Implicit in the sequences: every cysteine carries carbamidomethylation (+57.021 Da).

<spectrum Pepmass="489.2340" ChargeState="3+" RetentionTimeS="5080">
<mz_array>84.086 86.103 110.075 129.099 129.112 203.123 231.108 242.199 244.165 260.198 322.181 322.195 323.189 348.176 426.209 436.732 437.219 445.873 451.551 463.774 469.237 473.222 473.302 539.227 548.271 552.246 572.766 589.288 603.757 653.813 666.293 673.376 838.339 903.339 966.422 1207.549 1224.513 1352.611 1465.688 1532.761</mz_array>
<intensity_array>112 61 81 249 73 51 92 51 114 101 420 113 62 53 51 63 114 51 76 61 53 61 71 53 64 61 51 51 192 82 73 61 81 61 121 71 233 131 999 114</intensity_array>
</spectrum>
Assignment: LKEEKGDNDN[+0.9840]FR (high, 99%)
Mods: deamidation on N10
Formula: C61H96N18O24
Mass error: -2.9 ppm
Explained intensity: 32%
Bond coverage: 8 of 11
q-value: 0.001
Protein: Urease subunit beta (ureB, P69996)
Observed mass: 1464.680 Da
Residues whose order the peaks leave open: G6-D7, F11-R12
Ion assignments: 322.181 is y2 | 437.219 is y3 | 539.227 is y9-H2O^2 | 552.246 is y4 | 572.766 is b10^2 | 603.757 is y10-H2O^2 | 666.293 is y5 | 838.339 is y7 | 966.422 is y8 | 1224.513 is y10 | 1352.611 is y11

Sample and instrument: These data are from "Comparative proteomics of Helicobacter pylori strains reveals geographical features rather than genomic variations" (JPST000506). Conditions of this sample: organism: Helicobacter pylori. The peptides come from proteins digested with trypsin.